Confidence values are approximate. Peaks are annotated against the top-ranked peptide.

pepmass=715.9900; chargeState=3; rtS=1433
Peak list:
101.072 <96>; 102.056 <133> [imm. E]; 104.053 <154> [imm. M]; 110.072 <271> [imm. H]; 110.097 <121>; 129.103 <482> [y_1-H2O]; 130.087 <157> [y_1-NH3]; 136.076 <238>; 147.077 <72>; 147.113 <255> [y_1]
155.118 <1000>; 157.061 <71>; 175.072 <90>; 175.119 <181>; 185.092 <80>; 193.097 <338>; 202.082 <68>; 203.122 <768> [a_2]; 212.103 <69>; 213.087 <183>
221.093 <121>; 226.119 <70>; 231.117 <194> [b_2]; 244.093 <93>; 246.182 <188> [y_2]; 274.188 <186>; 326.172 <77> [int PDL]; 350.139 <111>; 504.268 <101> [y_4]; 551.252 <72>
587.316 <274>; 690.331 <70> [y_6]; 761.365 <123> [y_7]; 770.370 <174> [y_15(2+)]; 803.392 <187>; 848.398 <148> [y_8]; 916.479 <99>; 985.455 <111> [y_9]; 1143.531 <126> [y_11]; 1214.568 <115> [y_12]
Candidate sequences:
1. VMSSSN[Deamidated]PDLAGTHSAADEEVK (95%)
Mods: deamidation on N6
Formula: C87H140N24O37S
Theoretical neutral mass: 2144.9532 Da
Matched intensity: 49%
Protein match: Dedicator of cytokinesis protein 8 (DOCK8, Q8NF50)
Location: 900-920
Observed mass: 2144.948 Da
Order not fixed by the main ion series: V1-M2, S3-N6, P7-L9, G11-T12, A16-D17

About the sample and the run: In terms of species, the sample is from Homo sapiens. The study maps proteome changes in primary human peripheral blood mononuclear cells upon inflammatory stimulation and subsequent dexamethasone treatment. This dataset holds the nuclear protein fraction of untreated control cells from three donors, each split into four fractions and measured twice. Recorded for this sample: material: peripheral blood mononuclear cells; treatment: untreated control; extract: nuclear proteins; method: Q Exactive LC-MS/MS. Proteins were proteolysed with trypsin. Fragmentation used: HCD.